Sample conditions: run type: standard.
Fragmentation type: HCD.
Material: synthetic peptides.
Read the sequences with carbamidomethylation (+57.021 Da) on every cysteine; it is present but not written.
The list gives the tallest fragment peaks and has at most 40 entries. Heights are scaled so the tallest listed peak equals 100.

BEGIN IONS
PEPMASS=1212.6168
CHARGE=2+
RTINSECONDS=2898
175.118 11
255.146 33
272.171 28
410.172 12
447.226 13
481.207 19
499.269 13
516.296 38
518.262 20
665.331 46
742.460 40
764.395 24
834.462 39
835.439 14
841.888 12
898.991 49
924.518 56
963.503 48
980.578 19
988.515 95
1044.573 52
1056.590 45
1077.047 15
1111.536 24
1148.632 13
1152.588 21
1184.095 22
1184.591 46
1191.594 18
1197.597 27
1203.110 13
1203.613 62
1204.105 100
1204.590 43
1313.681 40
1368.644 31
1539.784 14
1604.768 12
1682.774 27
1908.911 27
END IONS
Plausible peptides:
#1 ANSPEEEVVRGAEGGAELLPFPR (very likely)
Intensity explained: 59%
Assignments: 175.118: y1, 255.146: y2-NH3, 272.171: y2, 481.207: b5-H2O, 499.269: y4-NH3, 516.296: y4, 742.460: y6, 834.462: y16 2+, 841.888: b17 2+, 898.991: y17 2+, 924.518: y8-H2O, 963.503: y18 2+, 1056.590: y10, 1077.047: b21 2+, 1111.536: b10, 1203.613: precursor-H2O 2+, 1204.105: precursor-NH3 2+, 1313.681: y13, 1368.644: b13, 1682.774: b17, 1908.911: b19